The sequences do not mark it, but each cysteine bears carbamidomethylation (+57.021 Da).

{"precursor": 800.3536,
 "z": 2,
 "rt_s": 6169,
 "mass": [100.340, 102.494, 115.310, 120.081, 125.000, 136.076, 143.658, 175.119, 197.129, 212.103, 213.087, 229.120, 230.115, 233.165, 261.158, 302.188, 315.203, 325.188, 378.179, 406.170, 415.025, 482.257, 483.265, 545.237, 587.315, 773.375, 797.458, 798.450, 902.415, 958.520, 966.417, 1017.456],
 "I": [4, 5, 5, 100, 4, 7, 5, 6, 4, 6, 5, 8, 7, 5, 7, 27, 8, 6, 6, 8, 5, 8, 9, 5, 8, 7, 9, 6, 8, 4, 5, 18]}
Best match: [-17.0265]-QFFLDEADEM[+15.9949]LSR
Conf.: very likely
Modified residues: cyclisation to pyroglutamate on the N-terminus and oxidation on M10
Calculated monoisotopic mass: 1598.6923 Da
Error: +0.2 ppm
Backbone bonds with an ion: 3 of 12
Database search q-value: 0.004
Protein match: RNA helicase (PTTT1_LOCUS44432, A0A8J9X627)
Order not shown by the fragments: Q1-F3, L4-D5, E6-S12
Fragment annotation: {"imm. F": 120.081, "y1": 175.119, "a3": 378.179, "b3": 406.170, "y5-CH4SO": 587.315, "y7-CH4SO": 773.375, "y8": 966.417}

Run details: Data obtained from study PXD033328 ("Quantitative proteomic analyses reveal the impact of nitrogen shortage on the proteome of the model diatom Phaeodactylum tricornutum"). Organism of origin: Phaeodactylum tricornutum. Sample conditions: strain: Pt1 CCMP2561; material: cells; time: 7 days. Proteins were proteolysed with trypsin. Run on Q Exactive HF, fragmented with HCD.